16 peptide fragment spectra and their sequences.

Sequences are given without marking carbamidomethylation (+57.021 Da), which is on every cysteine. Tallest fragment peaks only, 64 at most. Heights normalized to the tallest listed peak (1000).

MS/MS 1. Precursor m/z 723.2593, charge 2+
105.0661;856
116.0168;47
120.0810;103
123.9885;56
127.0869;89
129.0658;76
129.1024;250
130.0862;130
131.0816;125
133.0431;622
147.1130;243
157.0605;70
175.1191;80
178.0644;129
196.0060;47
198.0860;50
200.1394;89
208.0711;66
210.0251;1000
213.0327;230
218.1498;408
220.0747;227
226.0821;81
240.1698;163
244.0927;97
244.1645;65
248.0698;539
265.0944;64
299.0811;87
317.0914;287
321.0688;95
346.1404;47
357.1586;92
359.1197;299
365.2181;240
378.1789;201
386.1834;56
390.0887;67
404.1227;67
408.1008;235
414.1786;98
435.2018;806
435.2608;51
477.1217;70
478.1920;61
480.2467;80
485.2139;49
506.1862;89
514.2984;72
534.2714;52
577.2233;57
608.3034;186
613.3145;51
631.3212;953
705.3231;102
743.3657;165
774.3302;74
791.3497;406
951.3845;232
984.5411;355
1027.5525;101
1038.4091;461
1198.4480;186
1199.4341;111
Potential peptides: {"SCCSCCPVGCAK": 0.99}
Explained intensity: 52%; Precursor neutral mass: 1444.504 Da; Order taken from the database: S1-C2
Explained peaks: y6 (631.3212), y4 (435.2018), C(cam) immonium (133.0431), b2 (248.0698), y9 (1038.4091), y2 (218.1498), y7 (791.3497), y1-H2O (129.1024), y1 (147.1130), b3 (408.1008), y8 (951.3845), a2 (220.0747), y3 (378.1789), y10 (1198.4480), y1-NH3 (130.0862), CPVG internal (414.1786), CC internal (321.0688), CPV internal (357.1586), y2-H2O (200.1394), y7-NH3 (774.3302), b4-H2O (477.1217), b3-H2O (390.0887), y5 (534.2714), PVGCA internal (485.2139)

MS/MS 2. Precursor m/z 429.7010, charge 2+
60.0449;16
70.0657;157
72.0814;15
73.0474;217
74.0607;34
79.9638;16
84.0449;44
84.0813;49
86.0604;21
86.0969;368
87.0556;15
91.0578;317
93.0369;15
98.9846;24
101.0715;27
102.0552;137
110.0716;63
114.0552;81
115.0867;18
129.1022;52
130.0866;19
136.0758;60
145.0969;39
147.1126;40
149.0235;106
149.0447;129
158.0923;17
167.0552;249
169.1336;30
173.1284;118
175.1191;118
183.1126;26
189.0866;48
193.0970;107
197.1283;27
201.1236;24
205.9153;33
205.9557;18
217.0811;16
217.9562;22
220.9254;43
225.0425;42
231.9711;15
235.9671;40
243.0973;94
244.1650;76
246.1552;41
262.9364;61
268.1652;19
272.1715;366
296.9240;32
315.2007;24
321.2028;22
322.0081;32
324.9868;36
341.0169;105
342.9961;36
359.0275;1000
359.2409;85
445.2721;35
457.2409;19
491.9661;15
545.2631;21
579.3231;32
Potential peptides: {"(+42.01)-AEAASDPR": 0.98}
Explained intensity: 21%; Protein: Lymphocyte specific 1, isoform CRA_a (Lsp1, Q4QQV6); Position in protein: 2-9; Taxon: Rattus norvegicus; Precursor neutral mass: 857.387 Da; Order taken from the database: A4-D6
Explained peaks: y2 (272.1715), P immonium (70.0657), E immonium (102.0552), y1 (175.1191), b2 (243.0973), b1 (114.0552), E-H2O immonium (84.0449), a1 (86.0604), y5 (545.2631), y1-NH3 (158.0923), S immonium (60.0449)

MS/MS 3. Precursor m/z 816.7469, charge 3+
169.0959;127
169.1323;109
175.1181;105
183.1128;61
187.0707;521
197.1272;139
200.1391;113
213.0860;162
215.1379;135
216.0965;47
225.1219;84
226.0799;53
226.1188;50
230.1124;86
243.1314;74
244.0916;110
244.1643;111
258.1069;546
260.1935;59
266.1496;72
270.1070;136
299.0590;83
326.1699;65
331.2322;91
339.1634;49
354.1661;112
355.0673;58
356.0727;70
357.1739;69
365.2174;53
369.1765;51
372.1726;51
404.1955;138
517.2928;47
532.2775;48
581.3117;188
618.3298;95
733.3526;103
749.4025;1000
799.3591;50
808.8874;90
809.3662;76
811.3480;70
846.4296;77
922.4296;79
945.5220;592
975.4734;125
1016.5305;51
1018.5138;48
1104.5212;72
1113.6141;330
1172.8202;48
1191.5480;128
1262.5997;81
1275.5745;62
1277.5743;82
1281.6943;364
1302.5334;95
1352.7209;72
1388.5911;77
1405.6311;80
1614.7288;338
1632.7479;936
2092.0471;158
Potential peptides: {"DAAVGPDLGAGGDAPAPAPVPAPAHTR": 0.90}
Explained intensity: 54%; Precursor neutral mass: 2447.219 Da; Order taken from the database: D1-A2, G5-A14, P15-A16, P17-A18, P19-V20, P21-A22, P23-T26
Explained peaks: y7 (749.4025), y9 (945.5220), b3 (258.1069), b2 (187.0707), y13 (1281.6943), y11 (1113.6141), y5 (581.3117), PD internal (213.0860), y23 (2092.0471), PV internal (197.1272), GPD internal (270.1070), AP internal (169.0959), GDA internal (244.0916), PV-CO internal (169.1323), y1 (175.1181), a3 (230.1124), y19-H2O 2+ (846.4296), PAP internal (266.1496), b4 (357.1739), PDL internal (326.1699), PAPV internal (365.2174), VGPD internal (369.1765), b4-H2O (339.1634)

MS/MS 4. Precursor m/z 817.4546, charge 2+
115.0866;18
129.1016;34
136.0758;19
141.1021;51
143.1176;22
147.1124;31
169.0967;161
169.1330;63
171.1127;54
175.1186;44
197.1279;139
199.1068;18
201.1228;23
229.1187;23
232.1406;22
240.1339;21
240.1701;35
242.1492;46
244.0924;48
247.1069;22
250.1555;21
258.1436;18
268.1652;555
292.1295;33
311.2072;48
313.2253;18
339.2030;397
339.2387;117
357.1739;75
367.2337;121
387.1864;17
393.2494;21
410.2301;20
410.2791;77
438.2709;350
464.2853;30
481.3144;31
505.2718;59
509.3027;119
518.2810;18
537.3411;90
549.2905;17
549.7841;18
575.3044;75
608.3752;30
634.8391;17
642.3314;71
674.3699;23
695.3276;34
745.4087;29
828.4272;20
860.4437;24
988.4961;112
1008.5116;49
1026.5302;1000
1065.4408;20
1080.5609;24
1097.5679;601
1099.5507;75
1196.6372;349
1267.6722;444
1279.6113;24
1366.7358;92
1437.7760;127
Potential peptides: {"VPAVAVAPTSVHSSVGR": 0.99}
Explained intensity: 82%; Precursor neutral mass: 1632.895 Da; Order taken from the database: V1-P2, P8-T9, S10-V11, S13-V15
Explained peaks: y10 (1026.5302), y11 (1097.5679), b3 (268.1652), y13 (1267.6722), PAVA internal (339.2030), b5 (438.2709), y12 (1196.6372), PA internal (169.0967), b2 (197.1279), y15 (1437.7760), b4 (367.2337), a4 (339.2387), y14 (1366.7358), b6 (537.3411), APTS internal (357.1739), y6 (642.3314), a2 (169.1330), y5 (505.2718), AV internal (171.1127), PA-CO internal (141.1021), y10-H2O (1008.5116), AVA internal (242.1492), y1 (175.1186), a3 (240.1701), b7 (608.3752), y2 (232.1406), AV-CO internal (143.1176), b3-H2O (250.1555), y8 (828.4272), PT internal (199.1068), y11 2+ (549.2905)

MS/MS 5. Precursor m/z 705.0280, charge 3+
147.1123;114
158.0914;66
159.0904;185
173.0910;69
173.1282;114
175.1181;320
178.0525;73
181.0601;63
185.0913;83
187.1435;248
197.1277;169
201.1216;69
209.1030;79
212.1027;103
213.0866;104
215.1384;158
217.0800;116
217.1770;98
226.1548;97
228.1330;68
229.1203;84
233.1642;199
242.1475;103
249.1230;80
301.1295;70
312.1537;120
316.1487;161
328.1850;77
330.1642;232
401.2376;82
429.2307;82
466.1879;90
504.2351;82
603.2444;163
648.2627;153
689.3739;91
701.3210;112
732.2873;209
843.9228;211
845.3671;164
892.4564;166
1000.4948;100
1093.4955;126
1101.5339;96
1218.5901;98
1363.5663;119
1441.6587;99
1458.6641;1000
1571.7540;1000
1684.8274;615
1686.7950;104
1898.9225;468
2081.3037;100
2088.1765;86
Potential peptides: {"ITDVIIGFQACCRGYLAR": 0.90}
Explained intensity: 59%; Protein: Myosin-9 (Myh9, Q62812); Position in protein: 779-796; Taxon: Rattus norvegicus; Precursor neutral mass: 2112.062 Da; Order taken from the database: F8-A17
Explained peaks: y12 (1458.6641), y13 (1571.7540), y14 (1684.8274), y16 (1898.9225), y1 (175.1181), a2 (187.1435), b3 (330.1642), b2-H2O (197.1277), y15 2+ (892.4564), TDV internal (316.1487), b2 (215.1384), b3-H2O (312.1537), TD internal (217.0800), y11 2+ (701.3210), y17 2+ (1000.4948), y12-NH3 (1441.6587), a4 (401.2376), b4 (429.2307), DVI internal (328.1850), y1-NH3 (158.0914)

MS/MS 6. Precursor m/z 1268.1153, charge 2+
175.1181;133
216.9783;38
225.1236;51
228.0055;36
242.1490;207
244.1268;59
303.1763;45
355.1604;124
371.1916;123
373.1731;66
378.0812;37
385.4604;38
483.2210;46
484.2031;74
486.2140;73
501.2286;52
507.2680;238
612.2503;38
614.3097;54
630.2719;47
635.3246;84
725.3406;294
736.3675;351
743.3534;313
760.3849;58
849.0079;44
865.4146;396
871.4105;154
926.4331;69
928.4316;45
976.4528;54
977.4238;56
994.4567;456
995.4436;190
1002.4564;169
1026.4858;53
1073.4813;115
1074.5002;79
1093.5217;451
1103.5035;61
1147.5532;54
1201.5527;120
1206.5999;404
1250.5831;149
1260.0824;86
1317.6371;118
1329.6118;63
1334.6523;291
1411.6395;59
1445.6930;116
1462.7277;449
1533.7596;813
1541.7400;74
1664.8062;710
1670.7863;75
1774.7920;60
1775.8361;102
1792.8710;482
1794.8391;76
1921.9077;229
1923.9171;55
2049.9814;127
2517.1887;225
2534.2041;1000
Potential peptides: {"LQEDKEQMAQQLVEETQGFQR": 0.99}
Explained intensity: 77%; Protein: Plectin (Plec, A0A0G2K5T2); Position in protein: 2548-2568; Taxon: Rattus norvegicus; Precursor neutral mass: 2534.216 Da; Order taken from the database: L1-Q2, G18-F19
Explained peaks: y13 (1533.7596), y14 (1664.8062), y15 (1792.8710), y8 (994.4567), y9 (1093.5217), y12 (1462.7277), y10 (1206.5999), y7 (865.4146), y6 (736.3675), b6 (743.3534), b6-H2O (725.3406), y11 (1334.6523), y4 (507.2680), y16 (1921.9077), b2 (242.1490), b8 (1002.4564), b7 (871.4105), y1 (175.1181), y17 (2049.9814), EDK-H2O internal (355.1604), b3 (371.1916), b10 (1201.5527), y11-NH3 (1317.6371), y12-NH3 (1445.6930), b9 (1073.4813), y15-NH3 (1775.8361), y5 (635.3246), y18-NH3 2+ (1074.5002), b14 (1670.7863), b13 (1541.7400), b4 (486.2140), EDK internal (373.1731), b11 (1329.6118), DK internal (244.1268), y8-NH3 (977.4238), y19 2+ (1147.5532), y8-H2O (976.4528), b5 (614.3097), QEDK internal (501.2286), b2-NH3 (225.1236), y2 (303.1763)

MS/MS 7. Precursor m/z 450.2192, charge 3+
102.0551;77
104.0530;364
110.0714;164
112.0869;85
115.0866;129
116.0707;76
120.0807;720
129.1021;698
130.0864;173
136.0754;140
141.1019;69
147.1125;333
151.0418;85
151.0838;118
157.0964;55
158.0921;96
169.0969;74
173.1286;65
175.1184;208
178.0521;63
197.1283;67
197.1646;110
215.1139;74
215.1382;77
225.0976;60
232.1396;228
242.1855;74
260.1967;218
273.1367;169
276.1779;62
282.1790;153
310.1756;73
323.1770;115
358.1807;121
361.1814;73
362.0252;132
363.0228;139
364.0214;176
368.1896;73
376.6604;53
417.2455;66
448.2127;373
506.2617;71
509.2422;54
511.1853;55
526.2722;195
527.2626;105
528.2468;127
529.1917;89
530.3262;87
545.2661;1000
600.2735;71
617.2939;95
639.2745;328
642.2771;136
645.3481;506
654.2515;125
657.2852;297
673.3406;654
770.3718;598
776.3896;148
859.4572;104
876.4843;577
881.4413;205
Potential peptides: {"SNRPAFMPSEGR": 0.99}
Explained intensity: 41%; Precursor neutral mass: 1347.636 Da; Order taken from the database: S1-R3, P4-A5
Explained peaks: y5 (545.2661), F immonium (120.0807), b6 (673.3406), a6 (645.3481), y4 (448.2127), M immonium (104.0530), y2 (232.1396), y1 (175.1184), b5 (526.2722), y5 2+ (273.1367), b3 (358.1807), y1-NH3 (158.0921), R-NH3 immonium (112.0869), E immonium (102.0551), y2-NH3 (215.1139), y3 (361.1814), b5-NH3 (509.2422)

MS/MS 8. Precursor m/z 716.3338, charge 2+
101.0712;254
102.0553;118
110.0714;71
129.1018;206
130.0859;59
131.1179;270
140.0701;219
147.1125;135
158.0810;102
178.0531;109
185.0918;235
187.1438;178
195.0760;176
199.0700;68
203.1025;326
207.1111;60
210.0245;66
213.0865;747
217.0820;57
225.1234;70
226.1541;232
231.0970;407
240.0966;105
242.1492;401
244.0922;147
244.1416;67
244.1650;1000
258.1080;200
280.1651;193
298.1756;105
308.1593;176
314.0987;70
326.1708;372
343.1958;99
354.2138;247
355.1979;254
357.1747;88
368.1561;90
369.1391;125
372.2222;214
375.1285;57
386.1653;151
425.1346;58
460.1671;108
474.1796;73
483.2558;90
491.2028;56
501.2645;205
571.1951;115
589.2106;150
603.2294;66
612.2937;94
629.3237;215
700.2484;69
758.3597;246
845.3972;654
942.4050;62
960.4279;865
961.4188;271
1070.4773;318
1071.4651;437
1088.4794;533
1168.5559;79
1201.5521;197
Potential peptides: {"ETLQDSEQEQPK": 0.99}
Explained intensity: 74%; Precursor neutral mass: 1430.653 Da; Order taken from the database: E1-T2
Explained peaks: y2 (244.1650), y8 (960.4279), b2-H2O (213.0865), y7 (845.3972), y9 (1088.4794), y9-NH3 (1071.4651), b2 (231.0970), LQ internal (242.1492), b3-H2O (326.1708), a2 (203.1025), y9-H2O (1070.4773), Q immonium (101.0712), y3-NH3 (355.1979), y3-H2O (354.2138), y6 (758.3597), y2-H2O (226.1541), y5 (629.3237), y3 (372.2222), y1-H2O (129.1018), y4 (501.2645), EQ internal (258.1080), QEQ internal (386.1653), QD internal (244.0922), y1 (147.1125), a1 (102.0553), QDSE internal (460.1671), EQ-H2O internal (240.0966), TLQ internal (343.1958), y5-NH3 (612.2937), y4-H2O (483.2558), QEQ-H2O internal (368.1561), LQD internal (357.1747), SEQE internal (474.1796), SE-H2O internal (199.0700), y8-H2O (942.4050), y1-NH3 (130.0859), SE internal (217.0820)

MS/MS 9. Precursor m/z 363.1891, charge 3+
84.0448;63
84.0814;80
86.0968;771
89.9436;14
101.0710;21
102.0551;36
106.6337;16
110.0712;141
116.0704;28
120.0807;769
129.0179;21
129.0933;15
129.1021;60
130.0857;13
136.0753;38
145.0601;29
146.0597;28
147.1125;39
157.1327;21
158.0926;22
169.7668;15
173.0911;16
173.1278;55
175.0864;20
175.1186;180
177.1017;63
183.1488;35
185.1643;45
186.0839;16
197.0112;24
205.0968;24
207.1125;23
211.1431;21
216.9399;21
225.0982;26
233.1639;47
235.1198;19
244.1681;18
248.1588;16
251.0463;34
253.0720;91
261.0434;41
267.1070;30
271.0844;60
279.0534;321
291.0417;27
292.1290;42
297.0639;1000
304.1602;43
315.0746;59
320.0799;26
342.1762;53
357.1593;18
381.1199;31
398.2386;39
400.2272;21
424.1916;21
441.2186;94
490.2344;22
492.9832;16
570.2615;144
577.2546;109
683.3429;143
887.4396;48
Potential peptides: {"LSGFLEHER": 0.99}
Explained intensity: 51%; Protein: Sperm antigen with calponin homology and coiled-coil domains 1 (Specc1, A0A0G2K5D7); Position in protein: 518-526; Taxon: Rattus norvegicus; Precursor neutral mass: 1086.545 Da; Order taken from the database: L1-S2, G3-F4
Explained peaks: L/I immonium (86.0968), F immonium (120.0807), y1 (175.1186), y4 (570.2615), y5 (683.3429), H immonium (110.0712), y3 (441.2186), E-H2O immonium (84.0448), GF-CO internal (177.1017), a2 (173.1278), y5 2+ (342.1762), y7 (887.4396), y2 (304.1602), SGF internal (292.1290), E immonium (102.0551), EH internal (267.1070), SG internal (145.0601), GF internal (205.0968), y1-NH3 (158.0926), y3-NH3 (424.1916)

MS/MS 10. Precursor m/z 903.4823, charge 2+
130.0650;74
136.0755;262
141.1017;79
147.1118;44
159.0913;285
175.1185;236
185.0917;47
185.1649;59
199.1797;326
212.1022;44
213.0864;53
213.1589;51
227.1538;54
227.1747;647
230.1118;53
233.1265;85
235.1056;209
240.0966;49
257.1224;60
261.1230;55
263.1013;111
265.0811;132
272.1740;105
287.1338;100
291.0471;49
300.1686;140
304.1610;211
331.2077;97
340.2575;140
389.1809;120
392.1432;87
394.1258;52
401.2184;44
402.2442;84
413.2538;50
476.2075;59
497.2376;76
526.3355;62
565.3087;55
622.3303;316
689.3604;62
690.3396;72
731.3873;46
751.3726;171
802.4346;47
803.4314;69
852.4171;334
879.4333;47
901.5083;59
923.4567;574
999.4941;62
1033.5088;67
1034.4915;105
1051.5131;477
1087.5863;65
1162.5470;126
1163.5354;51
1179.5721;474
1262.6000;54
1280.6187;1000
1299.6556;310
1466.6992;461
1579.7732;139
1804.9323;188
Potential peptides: {"LLLWTQQATEGYAGVR": 0.99}
Explained intensity: 73%; Protein: Dystonin (Dst, A0A8I5ZQD4); Position in protein: 335-350; Taxon: Rattus norvegicus; Precursor neutral mass: 1804.950 Da; Order taken from the database: G14-V15
Explained peaks: y12 (1280.6187), b2 (227.1747), y9 (923.4567), y10 (1051.5131), y11 (1179.5721), y13 (1466.6992), y8 (852.4171), a2 (199.1797), y6 (622.3303), W immonium (159.0913), Y immonium (136.0755), y1 (175.1185), YA internal (235.1056), y7 (751.3726), LW internal (300.1686), b3 (340.2575), y14 (1579.7732), y11-NH3 (1162.5470), y10-NH3 (1034.4915), LW-CO internal (272.1740), y3 (331.2077), y4 (402.2442), y10-H2O (1033.5088), b4 (526.3355), QQ internal (257.1224), y5 (565.3087), y12-H2O (1262.6000), TQ internal (230.1118), LLW internal (413.2538), LWT internal (401.2184), TQ-H2O internal (212.1022)

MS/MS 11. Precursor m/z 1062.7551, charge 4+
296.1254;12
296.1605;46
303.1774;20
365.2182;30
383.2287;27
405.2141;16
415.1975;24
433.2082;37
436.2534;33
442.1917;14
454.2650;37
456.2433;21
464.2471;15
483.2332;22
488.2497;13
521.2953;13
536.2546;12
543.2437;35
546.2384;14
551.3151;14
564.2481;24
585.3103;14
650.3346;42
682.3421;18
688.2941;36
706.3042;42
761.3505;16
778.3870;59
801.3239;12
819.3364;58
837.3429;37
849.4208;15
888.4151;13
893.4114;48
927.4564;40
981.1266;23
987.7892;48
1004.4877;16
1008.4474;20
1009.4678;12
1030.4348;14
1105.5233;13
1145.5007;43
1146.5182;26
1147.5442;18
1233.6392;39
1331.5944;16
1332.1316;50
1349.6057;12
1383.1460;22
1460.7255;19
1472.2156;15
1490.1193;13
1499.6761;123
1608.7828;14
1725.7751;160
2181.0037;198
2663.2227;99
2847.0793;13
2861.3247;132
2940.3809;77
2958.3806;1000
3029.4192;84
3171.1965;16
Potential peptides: {"GSEPATYMPVSVAPPTPAWQPETKPEPAWHDQDETSSVK": 0.90}
Explained intensity: 82%; Precursor neutral mass: 4246.991 Da; Order taken from the database: G1-A5, V10-V12, P15-T16, P17-Q20, P21-K24, P25-E26, P27-A28, Q32-D33, T35-K39
Explained peaks: y26 (2958.3806), y19 (2181.0037), y15 (1725.7751), y25 (2861.3247), y13 (1499.6761), y23 (2663.2227), y27 (3029.4192), y26-H2O (2940.3809), b8-H2O (819.3364), y23 2+ (1332.1316), y8 (893.4114), PPT internal (296.1605), y10 (1145.5007), y6 (650.3346), b7 (706.3042), PATY internal (433.2082), PVSVA internal (454.2650), b8 (837.3429), b7-H2O (688.2941), b6 (543.2437), VAPP internal (365.2182), PVSV internal (383.2287), y20-NH3 2+ (1146.5182), y10-H2O 2+ (564.2481), MPVS internal (415.1975), PAWQ internal (483.2332), PETK internal (456.2433), y9 (1008.4474), PETKPE internal (682.3421), y11 (1331.5944), PPTPA internal (464.2471), b5 (442.1917), PVSVAP internal (551.3151), y23 3+ (888.4151), y30 3+ (1105.5233), y5 (521.2953)

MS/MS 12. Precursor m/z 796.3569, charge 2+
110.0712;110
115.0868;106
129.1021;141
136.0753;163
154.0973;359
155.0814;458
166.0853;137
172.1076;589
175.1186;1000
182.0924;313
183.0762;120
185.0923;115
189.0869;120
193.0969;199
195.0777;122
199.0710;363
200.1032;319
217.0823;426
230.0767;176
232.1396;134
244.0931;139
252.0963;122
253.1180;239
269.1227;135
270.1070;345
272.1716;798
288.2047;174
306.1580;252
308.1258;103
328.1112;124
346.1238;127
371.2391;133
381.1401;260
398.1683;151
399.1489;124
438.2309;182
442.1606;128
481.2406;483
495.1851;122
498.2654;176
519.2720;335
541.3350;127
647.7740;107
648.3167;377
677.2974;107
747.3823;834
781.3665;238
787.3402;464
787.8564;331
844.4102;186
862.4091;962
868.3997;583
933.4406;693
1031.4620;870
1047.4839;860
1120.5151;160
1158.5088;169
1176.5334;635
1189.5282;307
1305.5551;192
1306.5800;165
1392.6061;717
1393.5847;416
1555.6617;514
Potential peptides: {"QASEENADVENVMR": 0.99}
Explained intensity: 55%; Precursor neutral mass: 1590.699 Da; Order taken from the database: Q1-A2, N11-V12
Explained peaks: y1 (175.1186), y7 (862.4091), y9 (1047.4839), y6 (747.3823), y12 (1392.6061), y8 (933.4406), y10 (1176.5334), a2 (172.1076), p-H2O 2+ (787.3402), SE internal (217.0823), y5 (648.3167), SE-H2O internal (199.0710), b3-NH3 (270.1070), y4 (519.2720), b2 (200.1032), b2-H2O (182.0924), y2 (306.1580), y11 (1305.5551), y7-H2O (844.4102), y10-H2O (1158.5088), b4-H2O (398.1683), EN internal (244.0931), b3-H2O (269.1227), SEE internal (346.1238), b4-NH3 (399.1489), SEE-H2O internal (328.1112), SE-CO internal (189.0869), b2-NH3 (183.0762)

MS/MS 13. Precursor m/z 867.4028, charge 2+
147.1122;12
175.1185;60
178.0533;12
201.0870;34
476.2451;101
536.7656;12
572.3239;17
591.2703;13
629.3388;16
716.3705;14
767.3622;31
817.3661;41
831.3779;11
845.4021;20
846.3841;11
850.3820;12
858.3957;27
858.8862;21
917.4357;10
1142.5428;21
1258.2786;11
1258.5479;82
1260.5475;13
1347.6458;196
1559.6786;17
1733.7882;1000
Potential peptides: {"AEADSTSVRPEDATER": 0.90}
Explained intensity: 92%; Precursor neutral mass: 1732.791 Da; Order taken from the database: A1-E2, A3-D4, S5-S7, V8-R9, P10-E11, A13-E15
Explained peaks: p (1733.7882), y12 (1347.6458), y4 (476.2451), b12 (1258.5479), y1 (175.1185), y7 (817.3661), b2 (201.0870), y14 2+ (767.3622), p-H2O 2+ (858.3957), p-NH3 2+ (858.8862), y10-NH3 (1142.5428), b15 (1559.6786), y5 (591.2703), y9 2+ (536.7656), b9 (917.4357)

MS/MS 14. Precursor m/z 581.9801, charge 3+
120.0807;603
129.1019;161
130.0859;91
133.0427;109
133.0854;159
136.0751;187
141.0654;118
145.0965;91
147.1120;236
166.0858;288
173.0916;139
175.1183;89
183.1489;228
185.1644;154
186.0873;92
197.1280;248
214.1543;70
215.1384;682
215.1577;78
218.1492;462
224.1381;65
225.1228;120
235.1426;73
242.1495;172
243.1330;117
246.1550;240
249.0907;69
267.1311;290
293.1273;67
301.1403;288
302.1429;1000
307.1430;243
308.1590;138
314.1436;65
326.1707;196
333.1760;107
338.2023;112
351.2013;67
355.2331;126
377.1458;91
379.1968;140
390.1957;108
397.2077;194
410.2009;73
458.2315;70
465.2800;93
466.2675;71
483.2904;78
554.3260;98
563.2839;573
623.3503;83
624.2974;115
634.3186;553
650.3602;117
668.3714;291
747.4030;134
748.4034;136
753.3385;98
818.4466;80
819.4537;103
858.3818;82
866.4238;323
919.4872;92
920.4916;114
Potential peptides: {"QLLQADPILESFGNAK": 0.90}
Explained intensity: 26%; Precursor neutral mass: 1742.918 Da; Order taken from the database: Q1-L2, D6-N14
Explained peaks: F immonium (120.0807), y2 (218.1492), y1 (147.1120), DPI internal (326.1707), ADPI internal (397.2077), b2 (242.1495), y1-H2O (129.1019), b7-H2O (748.4034), b3 (355.2331), b2-NH3 (225.1228), b3-NH3 (338.2023), b5 (554.3260), b4-H2O (465.2800), y1-NH3 (130.0859), b4 (483.2904), b4-NH3 (466.2675), a2 (214.1543), b2-H2O (224.1381)

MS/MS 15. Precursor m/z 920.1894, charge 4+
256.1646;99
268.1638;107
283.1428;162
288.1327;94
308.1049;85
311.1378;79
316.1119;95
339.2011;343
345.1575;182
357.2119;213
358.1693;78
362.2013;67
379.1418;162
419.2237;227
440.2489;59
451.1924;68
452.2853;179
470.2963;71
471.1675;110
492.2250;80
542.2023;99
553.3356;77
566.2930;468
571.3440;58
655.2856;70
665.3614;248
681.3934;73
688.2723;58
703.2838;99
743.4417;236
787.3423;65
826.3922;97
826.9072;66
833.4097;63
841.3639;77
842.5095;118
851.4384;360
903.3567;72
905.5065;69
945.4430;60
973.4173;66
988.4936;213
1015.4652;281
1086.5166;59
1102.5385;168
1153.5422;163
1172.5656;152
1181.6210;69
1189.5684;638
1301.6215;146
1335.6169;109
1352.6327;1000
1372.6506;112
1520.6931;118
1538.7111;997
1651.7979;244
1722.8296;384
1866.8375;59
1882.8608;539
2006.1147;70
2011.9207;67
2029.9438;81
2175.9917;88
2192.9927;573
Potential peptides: {"AALTITGAQTEDEAIYFCALWYSNHWVFGGGTK": 0.99}
Explained intensity: 84%; Precursor neutral mass: 3676.728 Da; Order taken from the database: A1-L3, G7-D12, G30-K33
Explained peaks: y12 (1352.6327), y13 (1538.7111), y11 (1189.5684), y18 (2192.9927), y16 (1882.8608), y6 (566.2930), y15 (1722.8296), y8 (851.4384), b4-H2O (339.2011), y17 2+ (1015.4652), y7 (665.3614), y14 (1651.7979), y5 (419.2237), b4 (357.2119), y9 (988.4936), CAL internal (345.1575), b5-H2O (452.2853), y10 (1102.5385), y19 2+ (1153.5422), YF-CO internal (283.1428), FCA internal (379.1418), b12 (1172.5656), b13 (1301.6215), y13-H2O (1520.6931), b14 (1372.6506), YFC internal (471.1675), y12-NH3 (1335.6169), b3 (256.1646), YFCA internal (542.2023), y14 2+ (826.3922), DEA internal (316.1119), FC internal (308.1049), y17 (2029.9438), FCAL internal (492.2250), YF internal (311.1378), TGAQ internal (358.1693), b6-H2O (553.3356), b8-H2O (681.3934), b5 (470.2963), y17-H2O (2011.9207), y4 (362.2013), b6 (571.3440)

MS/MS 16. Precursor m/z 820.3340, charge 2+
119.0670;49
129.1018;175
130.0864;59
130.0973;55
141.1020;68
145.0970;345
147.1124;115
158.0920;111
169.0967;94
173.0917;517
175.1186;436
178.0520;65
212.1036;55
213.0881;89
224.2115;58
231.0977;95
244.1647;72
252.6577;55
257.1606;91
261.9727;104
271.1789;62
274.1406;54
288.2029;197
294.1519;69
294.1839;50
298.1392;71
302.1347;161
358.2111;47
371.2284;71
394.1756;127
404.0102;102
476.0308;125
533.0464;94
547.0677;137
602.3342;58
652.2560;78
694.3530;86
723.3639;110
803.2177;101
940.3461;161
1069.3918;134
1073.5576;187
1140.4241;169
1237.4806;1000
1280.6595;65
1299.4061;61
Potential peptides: {"TAETPAECQEECSK": 0.99}
Explained intensity: 56%; Protein: Tankyrase 1 binding protein 1 (Tnks1bp1, D3ZF26); Position in protein: 219-232; Taxon: Rattus norvegicus; Precursor neutral mass: 1638.653 Da; Order taken from the database: T1-A2, C8-Q9, C12-S13
Explained peaks: y10 (1237.4806), b2 (173.0917), a2 (145.0970), y1-H2O (129.1018), y9 (1140.4241), y7 (940.3461), b3 (302.1347), y8 (1069.3918), y3 (394.1756), y1 (147.1124), ET internal (231.0977), PA internal (169.0967), ET-H2O internal (213.0881), y5 (652.2560), PAE internal (298.1392), PA-CO internal (141.1020), y1-NH3 (130.0864), a3 (274.1406)

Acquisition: Species: Rattus norvegicus. Enzyme: trypsin. Mass spectrometer: Q Exactive. Charge deconvolution was applied to those fragments whose charge was readable.